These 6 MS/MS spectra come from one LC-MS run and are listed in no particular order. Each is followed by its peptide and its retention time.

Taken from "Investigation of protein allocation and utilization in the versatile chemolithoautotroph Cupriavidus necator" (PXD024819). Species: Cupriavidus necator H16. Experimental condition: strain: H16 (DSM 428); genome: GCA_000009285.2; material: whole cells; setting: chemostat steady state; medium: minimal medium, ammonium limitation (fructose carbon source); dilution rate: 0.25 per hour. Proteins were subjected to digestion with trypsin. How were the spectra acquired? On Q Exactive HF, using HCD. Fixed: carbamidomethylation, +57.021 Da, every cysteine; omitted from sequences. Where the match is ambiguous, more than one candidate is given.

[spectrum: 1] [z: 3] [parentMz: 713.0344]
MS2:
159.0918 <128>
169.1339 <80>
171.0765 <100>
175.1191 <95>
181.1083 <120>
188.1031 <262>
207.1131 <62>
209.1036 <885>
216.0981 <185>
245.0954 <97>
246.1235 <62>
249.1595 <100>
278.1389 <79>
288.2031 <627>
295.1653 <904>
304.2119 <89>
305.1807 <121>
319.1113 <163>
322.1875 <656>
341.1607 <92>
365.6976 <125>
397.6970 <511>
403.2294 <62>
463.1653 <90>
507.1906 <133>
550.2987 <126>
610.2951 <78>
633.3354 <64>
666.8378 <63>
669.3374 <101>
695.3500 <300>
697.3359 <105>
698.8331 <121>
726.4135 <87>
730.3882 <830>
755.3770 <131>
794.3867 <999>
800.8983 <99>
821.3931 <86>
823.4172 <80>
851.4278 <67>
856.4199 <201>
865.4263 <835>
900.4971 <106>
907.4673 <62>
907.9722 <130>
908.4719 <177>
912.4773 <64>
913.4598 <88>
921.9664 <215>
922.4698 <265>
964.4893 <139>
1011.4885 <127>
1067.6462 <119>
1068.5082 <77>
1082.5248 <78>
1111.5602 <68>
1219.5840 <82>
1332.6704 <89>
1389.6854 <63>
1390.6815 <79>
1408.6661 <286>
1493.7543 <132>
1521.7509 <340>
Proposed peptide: HALPSYLNADHLGPWGIYL (prob. 98%)
Peak labels: [(295.1653, "y2"), (209.1036, "b2"), (322.1875, "b3"), (669.3374, "b6"), (1082.5248, "b10"), (1219.5840, "b11"), (610.2951, "b11^2"), (1332.6704, "b12"), (666.8378, "b12^2"), (1389.6854, "b13"), (695.3500, "b13^2"), (865.4263, "b16^2"), (921.9664, "b17^2"), (856.4199, "b16-18^2"), (913.4598, "b17-17^2"), (181.1083, "a2"), (341.1607, "int GPW"), (159.0918, "immonium W"), (922.4698, "b17^2 isotope"), (1390.6815, "b13 isotope")]
tR = 60.7 min

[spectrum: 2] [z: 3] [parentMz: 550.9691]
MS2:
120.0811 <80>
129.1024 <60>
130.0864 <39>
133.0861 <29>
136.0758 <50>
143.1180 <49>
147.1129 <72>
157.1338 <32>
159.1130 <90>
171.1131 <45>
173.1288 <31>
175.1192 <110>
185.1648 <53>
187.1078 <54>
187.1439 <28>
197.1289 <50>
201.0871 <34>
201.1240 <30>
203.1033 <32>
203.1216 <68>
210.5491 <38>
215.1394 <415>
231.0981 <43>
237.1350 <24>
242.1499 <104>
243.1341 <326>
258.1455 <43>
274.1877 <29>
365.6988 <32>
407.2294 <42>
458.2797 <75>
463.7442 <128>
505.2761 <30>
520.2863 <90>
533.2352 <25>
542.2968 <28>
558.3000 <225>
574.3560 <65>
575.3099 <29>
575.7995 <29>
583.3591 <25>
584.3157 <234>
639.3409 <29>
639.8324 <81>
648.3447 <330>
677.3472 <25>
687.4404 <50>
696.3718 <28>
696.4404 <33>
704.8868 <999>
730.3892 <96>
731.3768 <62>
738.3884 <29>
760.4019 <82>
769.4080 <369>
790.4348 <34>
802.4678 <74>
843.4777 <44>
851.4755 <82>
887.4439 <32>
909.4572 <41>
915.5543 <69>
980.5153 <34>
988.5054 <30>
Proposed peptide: LELQQLPRN(+0.98)ANPTR (prob. 95%)
Peak labels: [(175.1192, "y1"), (558.3000, "y5"), (463.7442, "y8^2"), (520.2863, "y9^2"), (584.3157, "y10^2"), (648.3447, "y11^2"), (704.8868, "y12^2"), (769.4080, "y13^2"), (243.1341, "b2"), (909.4572, "y8-17"), (575.3099, "y10-18^2"), (575.7995, "y10-17^2"), (639.3409, "y11-18^2"), (696.3718, "y12-17^2"), (760.4019, "y13-18^2"), (215.1394, "a2"), (242.1499, "int LQ")]
tR = 32.1 min

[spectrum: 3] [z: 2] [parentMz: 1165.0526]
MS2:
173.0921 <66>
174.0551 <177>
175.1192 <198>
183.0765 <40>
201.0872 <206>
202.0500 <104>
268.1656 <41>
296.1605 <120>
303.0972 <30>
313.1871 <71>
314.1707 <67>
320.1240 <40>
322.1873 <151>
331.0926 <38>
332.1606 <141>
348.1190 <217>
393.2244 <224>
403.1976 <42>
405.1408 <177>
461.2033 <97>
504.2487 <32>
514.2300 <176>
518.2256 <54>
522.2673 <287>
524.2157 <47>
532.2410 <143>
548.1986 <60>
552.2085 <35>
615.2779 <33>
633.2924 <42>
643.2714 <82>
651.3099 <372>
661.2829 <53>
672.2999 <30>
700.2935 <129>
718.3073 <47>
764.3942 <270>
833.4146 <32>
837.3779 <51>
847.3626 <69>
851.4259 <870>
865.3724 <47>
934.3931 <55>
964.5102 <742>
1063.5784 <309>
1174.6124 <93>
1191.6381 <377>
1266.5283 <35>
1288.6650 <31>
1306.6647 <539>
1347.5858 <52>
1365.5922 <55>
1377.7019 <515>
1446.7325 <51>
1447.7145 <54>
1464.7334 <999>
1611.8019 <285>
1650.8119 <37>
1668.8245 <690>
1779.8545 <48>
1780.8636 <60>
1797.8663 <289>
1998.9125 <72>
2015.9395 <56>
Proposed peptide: EALW(+31.99)EGFSADQVLSLEEAFR (prob. 90%)
Peak labels: [(175.1192, "y1"), (322.1873, "y2"), (393.2244, "y3"), (522.2673, "y4"), (651.3099, "y5"), (764.3942, "y6"), (851.4259, "y7"), (964.5102, "y8"), (1063.5784, "y9"), (1191.6381, "y10"), (1306.6647, "y11"), (1377.7019, "y12"), (1464.7334, "y13"), (1611.8019, "y14"), (1668.8245, "y15"), (1797.8663, "y16"), (2015.9395, "y17"), (201.0872, "b2"), (314.1707, "b3"), (532.2410, "b4"), (661.2829, "b5"), (718.3073, "b6"), (865.3724, "b7"), (1266.5283, "b11"), (1365.5922, "b12"), (833.4146, "y7-18"), (1174.6124, "y10-17"), (1288.6650, "y11-18"), (1446.7325, "y13-18"), (1447.7145, "y13-17"), (1650.8119, "y15-18"), (1779.8545, "y16-18"), (1998.9125, "y17-17"), (183.0765, "b2-18"), (296.1605, "b3-18"), (514.2300, "b4-18"), (643.2714, "b5-18"), (700.2935, "b6-18"), (847.3626, "b7-18"), (934.3931, "b8-18"), (1347.5858, "b12-18"), (173.0921, "a2"), (504.2487, "a4"), (633.2924, "a5"), (837.3779, "a7"), (320.1240, "int W(+31.99)E-28"), (332.1606, "int LW(+31.99)"), (348.1190, "int W(+31.99)E"), (403.1976, "int ALW(+31.99)"), (405.1408, "int W(+31.99)EG"), (461.2033, "int LW(+31.99)E"), (518.2256, "int LW(+31.99)EG"), (552.2085, "int W(+31.99)EGF"), (1780.8636, "y16-18 isotope")]
tR = 70.3 min

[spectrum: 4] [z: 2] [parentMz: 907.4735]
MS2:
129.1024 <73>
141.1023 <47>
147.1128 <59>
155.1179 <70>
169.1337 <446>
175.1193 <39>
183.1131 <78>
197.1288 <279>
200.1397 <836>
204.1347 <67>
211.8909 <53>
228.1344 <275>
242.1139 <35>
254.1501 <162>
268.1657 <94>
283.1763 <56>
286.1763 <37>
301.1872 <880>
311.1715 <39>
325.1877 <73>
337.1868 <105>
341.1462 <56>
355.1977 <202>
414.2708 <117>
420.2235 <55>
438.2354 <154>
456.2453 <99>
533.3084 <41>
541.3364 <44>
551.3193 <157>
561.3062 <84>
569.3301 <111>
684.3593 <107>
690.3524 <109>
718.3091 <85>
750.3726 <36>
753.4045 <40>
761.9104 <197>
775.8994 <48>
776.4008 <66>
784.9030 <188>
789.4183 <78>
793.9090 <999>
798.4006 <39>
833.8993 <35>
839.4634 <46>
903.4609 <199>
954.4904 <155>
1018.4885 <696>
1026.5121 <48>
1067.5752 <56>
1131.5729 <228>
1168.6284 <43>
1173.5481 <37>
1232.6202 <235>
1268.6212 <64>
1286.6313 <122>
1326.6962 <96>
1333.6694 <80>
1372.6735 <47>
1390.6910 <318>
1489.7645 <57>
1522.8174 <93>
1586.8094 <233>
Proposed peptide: NIPVGTTIN(+0.98)NVEM(+15.99)LPGK (prob. 98%)
Peak labels: [(147.1128, "y1"), (204.1347, "y2"), (301.1872, "y3"), (414.2708, "y4"), (561.3062, "y5"), (690.3524, "y6"), (789.4183, "y7"), (903.4609, "y8"), (1018.4885, "y9"), (1131.5729, "y10"), (1232.6202, "y11"), (1333.6694, "y12"), (1390.6910, "y13"), (1489.7645, "y14"), (1586.8094, "y15"), (793.9090, "y15^2"), (228.1344, "b2"), (325.1877, "b3"), (129.1024, "y1-18"), (283.1763, "y3-18"), (839.4634, "y8-64"), (954.4904, "y9-64"), (1067.5752, "y10-64"), (1168.6284, "y11-64"), (1326.6962, "y13-64"), (1372.6735, "y13-18"), (1522.8174, "y15-64"), (761.9104, "y15-64^2"), (784.9030, "y15-18^2"), (200.1397, "a2"), (169.1337, "int PV-28"), (197.1288, "int PV"), (254.1501, "int PVG"), (268.1657, "int LPG"), (355.1977, "int PVGT"), (456.2453, "int PVGTT"), (569.3301, "int PVGTTI")]
tR = 41.5 min

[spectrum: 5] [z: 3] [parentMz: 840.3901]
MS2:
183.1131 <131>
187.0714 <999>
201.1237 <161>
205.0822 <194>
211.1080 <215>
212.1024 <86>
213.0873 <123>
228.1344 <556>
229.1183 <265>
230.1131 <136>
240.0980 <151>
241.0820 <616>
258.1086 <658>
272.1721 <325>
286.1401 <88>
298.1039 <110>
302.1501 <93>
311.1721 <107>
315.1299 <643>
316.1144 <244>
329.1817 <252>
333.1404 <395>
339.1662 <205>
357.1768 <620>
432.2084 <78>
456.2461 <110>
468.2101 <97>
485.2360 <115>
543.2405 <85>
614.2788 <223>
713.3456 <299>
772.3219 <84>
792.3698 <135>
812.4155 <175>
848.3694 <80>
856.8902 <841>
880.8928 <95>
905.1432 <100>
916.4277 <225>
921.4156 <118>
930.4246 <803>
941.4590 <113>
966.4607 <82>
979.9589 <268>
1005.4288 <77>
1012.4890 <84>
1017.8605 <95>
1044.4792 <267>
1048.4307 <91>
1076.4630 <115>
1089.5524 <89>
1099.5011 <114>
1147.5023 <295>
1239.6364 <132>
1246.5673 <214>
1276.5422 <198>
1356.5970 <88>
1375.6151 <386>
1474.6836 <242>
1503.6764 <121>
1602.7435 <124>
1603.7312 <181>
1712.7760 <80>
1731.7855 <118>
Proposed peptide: AN(+0.98)AVQEVVEAARGGDDEFVEVQEG (prob. 90%)
Peak labels: [(205.0822, "y2"), (333.1404, "y3"), (432.2084, "y4"), (187.0714, "b2"), (258.1086, "b3"), (357.1768, "b4"), (485.2360, "b5"), (614.2788, "b6"), (713.3456, "b7"), (812.4155, "b8"), (941.4590, "b9"), (1012.4890, "b10"), (1239.6364, "b12"), (792.3698, "b16^2"), (1712.7760, "b17"), (856.8902, "b17^2"), (930.4246, "b18^2"), (979.9589, "b19^2"), (1044.4792, "b20^2"), (315.1299, "y3-18"), (316.1144, "y3-17"), (543.2405, "y5-18"), (240.0980, "b3-18"), (241.0820, "b3-17"), (339.1662, "b4-18"), (468.2101, "b5-17"), (848.3694, "b17-17^2"), (921.4156, "b18-18^2"), (230.1131, "a3"), (329.1817, "a4"), (201.1237, "int EV-28"), (211.1080, "int EV-18"), (228.1344, "int VQ"), (229.1183, "int EV"), (286.1401, "int N(+0.98)AV"), (456.2461, "int VQEV")]
tR = 58.2 min

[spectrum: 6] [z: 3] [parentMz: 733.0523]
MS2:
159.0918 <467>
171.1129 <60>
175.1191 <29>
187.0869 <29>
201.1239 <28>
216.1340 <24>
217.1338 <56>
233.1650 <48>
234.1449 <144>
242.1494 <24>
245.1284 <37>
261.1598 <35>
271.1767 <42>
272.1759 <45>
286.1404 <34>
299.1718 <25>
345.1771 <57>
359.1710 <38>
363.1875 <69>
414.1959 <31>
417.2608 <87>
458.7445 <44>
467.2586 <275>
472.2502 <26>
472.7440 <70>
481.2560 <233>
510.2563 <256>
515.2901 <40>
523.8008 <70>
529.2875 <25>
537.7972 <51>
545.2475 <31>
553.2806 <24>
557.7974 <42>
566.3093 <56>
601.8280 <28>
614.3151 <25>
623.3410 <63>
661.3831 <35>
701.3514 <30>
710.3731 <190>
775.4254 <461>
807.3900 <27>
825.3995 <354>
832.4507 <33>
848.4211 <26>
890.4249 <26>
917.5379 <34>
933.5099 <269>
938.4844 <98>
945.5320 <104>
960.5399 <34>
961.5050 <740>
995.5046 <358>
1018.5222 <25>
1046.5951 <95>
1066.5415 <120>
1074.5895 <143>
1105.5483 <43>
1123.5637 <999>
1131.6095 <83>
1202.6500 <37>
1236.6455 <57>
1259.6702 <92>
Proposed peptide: LFRPFNWIGAGLDSIFESK (prob. 99%)
Peak labels: [(234.1449, "y2"), (363.1875, "y3"), (510.2563, "y4"), (623.3410, "y5"), (710.3731, "y6"), (825.3995, "y7"), (938.4844, "y8"), (995.5046, "y9"), (1066.5415, "y10"), (1123.5637, "y11"), (1236.6455, "y12"), (261.1598, "b2"), (417.2608, "b3"), (661.3831, "b5"), (775.4254, "b6"), (961.5050, "b7"), (481.2560, "b7^2"), (1074.5895, "b8"), (537.7972, "b8^2"), (1131.6095, "b9"), (566.3093, "b9^2"), (1202.6500, "b10"), (601.8280, "b10^2"), (1259.6702, "b11"), (216.1340, "y2-18"), (345.1771, "y3-18"), (807.3900, "y7-18"), (1105.5483, "y11-18"), (553.2806, "y11-18^2"), (472.2502, "b7-18^2"), (472.7440, "b7-17^2"), (529.2875, "b8-17^2"), (557.7974, "b9-17^2"), (233.1650, "a2"), (933.5099, "a7"), (1046.5951, "a8"), (171.1129, "int IG"), (201.1239, "int SI"), (217.1338, "int PF-28"), (242.1494, "int IGA"), (245.1284, "int PF"), (286.1404, "int GLD"), (299.1718, "int IGAG"), (359.1710, "int PFN"), (545.2475, "int PFNW"), (159.0918, "immonium W")]
tR = 68.7 min